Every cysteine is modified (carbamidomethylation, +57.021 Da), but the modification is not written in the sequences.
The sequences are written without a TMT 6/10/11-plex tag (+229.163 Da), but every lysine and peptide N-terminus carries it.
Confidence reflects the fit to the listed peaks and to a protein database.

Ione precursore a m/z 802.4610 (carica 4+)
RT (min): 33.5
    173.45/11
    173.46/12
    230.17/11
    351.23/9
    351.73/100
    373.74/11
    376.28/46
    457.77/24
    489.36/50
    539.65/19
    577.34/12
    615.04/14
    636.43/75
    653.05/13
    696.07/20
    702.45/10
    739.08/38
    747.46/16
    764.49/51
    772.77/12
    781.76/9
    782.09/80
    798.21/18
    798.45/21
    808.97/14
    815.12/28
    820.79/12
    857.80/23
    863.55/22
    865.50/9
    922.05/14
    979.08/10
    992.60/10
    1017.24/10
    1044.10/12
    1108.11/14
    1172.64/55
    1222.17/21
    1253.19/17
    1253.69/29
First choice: KDPDMVKDIINEEEVQFLK, probability 0.99
Monoisotopic mass: 3205.8080 Da
Taxon: Homo sapiens
Observed mass: 3205.815 Da
Order not shown by the fragments: K1-D2, P3-D4, M5-D8
Peak identities: b2^2 351.73, b14^3 782.09, y3 636.43, b14^2 1172.64, y4 764.49, y2 489.36, y1 376.28, b13^3 739.08, y17^2 isotope 1253.69, b15^3 815.12, b4^2 457.77, b16^3 857.80, y5 863.55, b15^2 1222.17, parent-NH3^4 isotope 798.45, b12^3 696.07, b8^3 539.65, parent-NH3^4 798.21, y17^2 1253.19, y4-NH3 747.46, b10^3 615.04, b8^2 808.97, b13^2 1108.11, b10^2 922.05, b11^3 653.05, b9^3 577.34, intact tag 230.17, b2 702.45, y6 992.60, b11^2 979.08

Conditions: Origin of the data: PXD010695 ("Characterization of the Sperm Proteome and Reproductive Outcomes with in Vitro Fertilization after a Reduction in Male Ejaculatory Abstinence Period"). The sample comes from Homo sapiens. The sample: material: sperm from semen; clinical group: normal. Digestion of the proteins employed trypsin. The instrument was Orbitrap Fusion, and the fragmentation method was HCD.